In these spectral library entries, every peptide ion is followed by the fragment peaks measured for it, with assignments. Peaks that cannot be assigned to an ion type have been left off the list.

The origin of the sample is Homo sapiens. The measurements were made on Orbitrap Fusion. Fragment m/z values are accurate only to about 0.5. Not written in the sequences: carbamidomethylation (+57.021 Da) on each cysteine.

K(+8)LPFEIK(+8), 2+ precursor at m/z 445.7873
(120.09, 415) <imm(F)>
(137.08, 999) <y1-H2O>
(155.07, 203) <y1>
(232.16, 90) <b2-H2O>
(233.13, 107) <b2-NH3>
(268.15, 198) <y2>
(319.13, 52) <a3>
(321.17, 91) <y5++>
(379.18, 115) <y3-H2O>
(397.30, 92) <y3>
(544.29, 96) <y4>
(545.27, 46) <y4 iso1>
(641.32, 367) <y5>
(642.34, 137) <y5 iso1>
Estimated confidence: very strong, 99%

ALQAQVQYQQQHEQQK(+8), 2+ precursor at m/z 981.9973
(157.07, 376) <a2>
(185.08, 406) <b2>
(266.12, 251) <y2-NH3>
(313.19, 999) <b3>
(384.24, 647) <b4>
(393.24, 238) <y3-H2O>
(495.19, 209) <b5-NH3>
(512.32, 413) <b5>
(522.26, 215) <y4-H2O or y8-H2O++>
(523.28, 254) <y4-NH3>
(540.24, 392) <y4>
(611.38, 313) <b6>
(659.28, 205) <y5-H2O>
(677.39, 774) <y5>
(678.47, 301) <y5 iso1>
(788.35, 273) <y6-NH3>
(805.44, 220) <y6>
(826.17, 230) <y13++>
(916.42, 337) <y7-NH3>
(917.39, 211) <y7-NH3 iso1>
(933.35, 353) <y7>
(934.48, 219) <y7 iso1>
(973.75, 276) <parent-NH3++>
(1043.49, 210) <y8-H2O>
(1061.50, 446) <y8>
(1224.59, 777) <y9>
(1225.59, 650) <y9 iso1>
(1352.62, 760) <y10>
(1353.66, 576) <y10 iso1>
(1451.68, 548) <y11>
(1579.75, 255) <y12>
(1580.68, 281) <y12 iso1>
Estimated confidence: very strong, 99%